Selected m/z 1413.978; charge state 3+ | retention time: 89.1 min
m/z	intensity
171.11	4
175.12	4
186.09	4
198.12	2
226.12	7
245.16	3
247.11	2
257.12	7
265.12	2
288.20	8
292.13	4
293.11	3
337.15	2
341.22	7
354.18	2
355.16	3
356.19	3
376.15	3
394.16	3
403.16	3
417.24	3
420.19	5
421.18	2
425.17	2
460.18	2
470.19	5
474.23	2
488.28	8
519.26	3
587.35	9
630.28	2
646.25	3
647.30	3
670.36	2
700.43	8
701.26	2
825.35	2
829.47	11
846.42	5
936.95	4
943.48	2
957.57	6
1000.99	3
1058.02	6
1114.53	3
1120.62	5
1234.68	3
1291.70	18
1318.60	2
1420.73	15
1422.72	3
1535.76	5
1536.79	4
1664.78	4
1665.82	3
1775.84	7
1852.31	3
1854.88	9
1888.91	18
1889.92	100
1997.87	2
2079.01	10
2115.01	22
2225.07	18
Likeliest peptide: VAGQYQQADYGMYETYEQPQPQEDEGNYKEIVAEIR, 0.99
Modifications: none | Cleavages seen: 21 of 35 | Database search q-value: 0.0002 | Precursor neutral mass: 4238.912 Da
Fragment matches: 175.12 y1, 186.09 int GQ, 198.12 int QP-CO, 226.12 int QP, 257.12 int QQ, 265.12 int TY, 288.20 y2, 292.13 int QY, 293.11 int YE, 337.15 int EQP-H2O, 354.18 int QPQ, 355.16 int EQP, 356.19 b4, 376.15 int YET-H2O, 394.16 int YET, 417.24 y3, 420.19 int QYQ, 470.19 int PQED, 488.28 y4, 519.26 b5, 587.35 y5, 630.28 b6-NH3, 647.30 b6, 700.43 y6, 829.47 y7, 846.42 b8, 936.95 y16-NH3^2, 957.57 y8, 1000.99 y17-NH3^2, 1058.02 y18^2, 1120.62 y9, 1234.68 y10, 1291.70 y11, 1318.60 y22^2, 1420.73 y12, 1535.76 y13, 1664.78 y14, 1775.84 y15-NH3, 1852.31 y31-H2O^2, 1889.92 y16, 1997.87 y33-H2O^2, 2115.01 y18, 2225.07 y19-H2O

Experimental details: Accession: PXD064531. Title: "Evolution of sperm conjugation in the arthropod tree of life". Cleavage enzyme: trypsin. Tandem mass spectra were obtained on Orbitrap Fusion Lumos.